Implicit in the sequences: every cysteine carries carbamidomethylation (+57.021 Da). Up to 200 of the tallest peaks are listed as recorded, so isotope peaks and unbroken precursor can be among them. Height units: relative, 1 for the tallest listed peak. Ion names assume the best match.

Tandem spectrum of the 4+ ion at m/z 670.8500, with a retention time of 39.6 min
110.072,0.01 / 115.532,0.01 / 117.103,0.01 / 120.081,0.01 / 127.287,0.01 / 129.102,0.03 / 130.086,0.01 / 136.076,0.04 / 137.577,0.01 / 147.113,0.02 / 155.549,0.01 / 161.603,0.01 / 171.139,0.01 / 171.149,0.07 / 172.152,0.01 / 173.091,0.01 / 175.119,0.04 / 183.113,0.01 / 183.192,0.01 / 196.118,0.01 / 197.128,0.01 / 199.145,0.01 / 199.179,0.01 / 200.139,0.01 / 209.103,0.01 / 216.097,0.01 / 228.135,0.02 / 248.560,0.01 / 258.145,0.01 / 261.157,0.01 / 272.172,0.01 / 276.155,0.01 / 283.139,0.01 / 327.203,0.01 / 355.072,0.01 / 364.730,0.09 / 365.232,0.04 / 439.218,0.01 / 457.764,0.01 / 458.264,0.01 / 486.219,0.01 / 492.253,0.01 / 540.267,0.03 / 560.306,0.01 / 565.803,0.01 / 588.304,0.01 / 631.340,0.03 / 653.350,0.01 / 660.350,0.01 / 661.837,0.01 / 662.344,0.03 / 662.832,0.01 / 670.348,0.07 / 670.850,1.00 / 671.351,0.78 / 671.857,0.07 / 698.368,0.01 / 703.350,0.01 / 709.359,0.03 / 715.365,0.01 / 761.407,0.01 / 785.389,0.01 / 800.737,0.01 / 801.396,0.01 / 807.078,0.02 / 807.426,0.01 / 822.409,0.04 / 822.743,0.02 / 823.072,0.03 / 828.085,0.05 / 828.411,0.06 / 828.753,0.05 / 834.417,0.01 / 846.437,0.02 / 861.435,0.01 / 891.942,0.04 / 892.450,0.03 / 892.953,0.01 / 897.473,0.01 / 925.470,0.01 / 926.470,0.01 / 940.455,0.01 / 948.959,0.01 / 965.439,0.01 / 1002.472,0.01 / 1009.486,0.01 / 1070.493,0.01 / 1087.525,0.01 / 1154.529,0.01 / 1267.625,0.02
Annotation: 129.102 (y(1)-H2O) | 130.086 (y(1)-NH3) | 136.076 (immonium Y) | 147.113 (y(1)) | 171.149 (a(2)) | 172.152 (a(2) iso1) | 199.145 (b(2)) | 258.145 (y(2)-H2O) | 276.155 (y(2)) | 327.203 (b(3)) | 439.218 (y(3)) | 540.267 (y(4)) | 653.350 (y(5)) | 670.850 (p⁴⁺) | 698.368 (y(12)²⁺) | 709.359 (y(18)³⁺) | 785.389 (y(20)³⁺) | 828.085 (y(21)³⁺) | 925.470 (y(8)) | 926.470 (y(8) iso1) | 1154.529 (y(10)) | 1267.625 (y(11))
Candidates:
#1 VVQLDVRDNM[+15.9949]VKLNDGSQITYEK [99%]
Modified residues: oxidation on M10
Calculated mass: 2679.3538 Da
Species: Homo sapiens
Observed mass: 2679.371 Da

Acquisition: The sample is from Homo sapiens. For digestion, trypsin was used. Precursor fragmentation: HCD.